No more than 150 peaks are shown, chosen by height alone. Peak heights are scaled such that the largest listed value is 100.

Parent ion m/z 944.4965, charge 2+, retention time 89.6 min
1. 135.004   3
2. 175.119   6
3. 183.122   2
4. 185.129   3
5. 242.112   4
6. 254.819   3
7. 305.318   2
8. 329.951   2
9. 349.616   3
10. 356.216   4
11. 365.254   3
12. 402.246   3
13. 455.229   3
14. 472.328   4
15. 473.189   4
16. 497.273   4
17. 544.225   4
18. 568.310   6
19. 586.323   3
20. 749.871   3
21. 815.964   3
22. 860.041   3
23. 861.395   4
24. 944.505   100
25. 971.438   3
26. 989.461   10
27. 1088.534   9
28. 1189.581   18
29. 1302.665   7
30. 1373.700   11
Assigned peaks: y1 175.119, y3 402.246, y8 989.461, y9 1088.534, y10 1189.581, y11 1302.665, y12 1373.700, b2 185.129, b7 586.323, b6-H2O 497.273, b7-H2O 568.310
Call: ALTGTAALTVQSQEDNLR (0.99)
Calculated monoisotopic mass: 1886.9698 Da; Precursor error: +4.6 ppm; Backbone bonds with an ion: 8 of 17; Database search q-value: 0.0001; Protein: Leukotriene A-4 hydrolase (Lta4h, P30349); Protein positions: 34-51; Observed mass: 1886.978 Da; Residues the ladder does not order: A1-L2, T3-A6, Q11-D15, N16-L17

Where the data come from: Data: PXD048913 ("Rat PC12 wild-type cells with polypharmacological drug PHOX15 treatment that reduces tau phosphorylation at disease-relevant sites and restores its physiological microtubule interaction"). Species: Rattus norvegicus. The sample was digested using trypsin. The instrument in this experiment was Q Exactive.